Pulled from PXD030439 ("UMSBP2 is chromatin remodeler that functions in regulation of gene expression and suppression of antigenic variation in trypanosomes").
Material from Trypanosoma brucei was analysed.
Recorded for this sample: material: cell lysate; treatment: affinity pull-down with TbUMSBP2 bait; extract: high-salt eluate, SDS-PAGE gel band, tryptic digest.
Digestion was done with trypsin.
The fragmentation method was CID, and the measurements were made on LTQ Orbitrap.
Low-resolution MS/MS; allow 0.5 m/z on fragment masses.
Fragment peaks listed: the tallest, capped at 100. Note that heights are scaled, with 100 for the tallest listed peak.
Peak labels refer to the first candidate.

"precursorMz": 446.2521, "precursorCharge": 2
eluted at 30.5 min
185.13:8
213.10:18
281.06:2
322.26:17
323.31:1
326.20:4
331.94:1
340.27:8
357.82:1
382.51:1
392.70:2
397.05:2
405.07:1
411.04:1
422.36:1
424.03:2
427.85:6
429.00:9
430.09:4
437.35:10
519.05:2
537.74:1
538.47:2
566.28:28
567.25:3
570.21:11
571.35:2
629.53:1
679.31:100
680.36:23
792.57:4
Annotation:
- 322.26: y2
- 566.28: y4
- 679.31: y5
- 340.27: y5++
- 792.57: y6
- 213.10: b2
- 326.20: b3
- 570.21: b5
- 185.13: a2
- 567.25: y4 M+1
- 571.35: b5 M+1
- 680.36: y5 M+1
Possible peptides:
- VLLEDFR (99%)
PTMs: none | Molecular formula: C41H66N10O12 | Calculated monoisotopic mass: 890.4862 Da | Precursor mass error: +3.9 ppm | Intensity explained: 81% | Cleavages seen: 4 of 6 | Source protein: PX domain-containing protein (Tb07.26A24.860, Q57X66) | Organism: Trypanosoma brucei | Measured neutral mass: 890.490 Da